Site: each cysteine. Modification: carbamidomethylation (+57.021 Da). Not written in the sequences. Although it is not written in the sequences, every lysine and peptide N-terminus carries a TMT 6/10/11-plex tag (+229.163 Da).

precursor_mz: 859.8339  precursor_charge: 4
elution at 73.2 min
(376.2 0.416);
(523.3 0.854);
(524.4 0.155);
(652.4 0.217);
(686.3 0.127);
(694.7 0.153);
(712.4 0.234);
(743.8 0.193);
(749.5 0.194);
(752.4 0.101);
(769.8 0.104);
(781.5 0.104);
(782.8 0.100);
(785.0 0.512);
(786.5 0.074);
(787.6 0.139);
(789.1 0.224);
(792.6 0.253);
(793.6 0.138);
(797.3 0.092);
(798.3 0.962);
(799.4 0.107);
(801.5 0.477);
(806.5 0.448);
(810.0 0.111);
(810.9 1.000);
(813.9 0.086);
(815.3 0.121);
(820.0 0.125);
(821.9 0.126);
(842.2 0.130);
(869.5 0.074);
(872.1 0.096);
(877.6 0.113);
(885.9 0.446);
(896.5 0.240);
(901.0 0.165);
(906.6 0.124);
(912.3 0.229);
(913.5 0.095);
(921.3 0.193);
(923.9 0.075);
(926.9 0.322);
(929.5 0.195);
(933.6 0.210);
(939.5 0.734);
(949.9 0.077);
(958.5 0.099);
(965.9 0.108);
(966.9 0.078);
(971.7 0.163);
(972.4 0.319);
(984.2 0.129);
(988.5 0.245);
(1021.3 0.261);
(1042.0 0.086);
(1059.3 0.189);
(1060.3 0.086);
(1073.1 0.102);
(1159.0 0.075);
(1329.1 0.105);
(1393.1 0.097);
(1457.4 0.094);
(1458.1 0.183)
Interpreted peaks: y(1) +K at 376.2 | y(2) +F at 523.3 | y(3) +E at 652.4 | y(4) +E at 781.5 | y(5) +D at 896.5 | y(11)^2 at 798.3 | y(13)^2 +AA at 869.5 | y(14)^2 +D at 926.9 | y(16)^3 +ND at 694.7 | b(5) at 797.3 | b(6) +D at 912.3 | b(7) +F at 1059.3 | b(13)^2 at 885.9 | b(14)^2 +A at 921.3 | b(15)^2 +G at 949.9 | b(18)^2 +DFR at 1159.0 | b(22)^2 at 1393.1 | b(23)^2 +E at 1457.4 | y(11)-98^2 at 749.5 | y(12)-98^2 at 785.0 | b(12)-98^2 at 801.5 | b(15)-98^2 at 901.0 | b(16)-98^2 at 958.5 | y(9)^2 or a(4) at 712.4 | y(2) isotope at 524.4 | b(6) isotope at 913.5 | b(7) isotope at 1060.3
Possible peptides:
1. VDS[Phospho]EGDFS[Phospho]ENDDAAGDFRS[Phospho]GDEEFK | fairly high, 90%
Error: -2.4 ppm; Bonds covered: 15 of 24; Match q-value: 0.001; Protein: A-kinase anchor protein 8 (AKAP8, O43823); Location: 321-345

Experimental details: The sample material stems from Homo sapiens. The study examines how short (3 h) amino acid withdrawal remodels the phosphoproteome of cytosolic and nuclear fractions of HEK293T cells. Fractionated samples from fed and starved cells were combined by TMT labelling, enriched for phosphopeptides and split into high-pH fractions. Recorded for this sample: strain: HEK293T; material: cells; extract: phosphopeptide enrichment (Fe-NTA); fraction: 2. Proteins were cut into peptides with trypsin. Spectra were recorded on Orbitrap Fusion Lumos using CID fragmentation. Fragment tolerance: 0.5 m/z.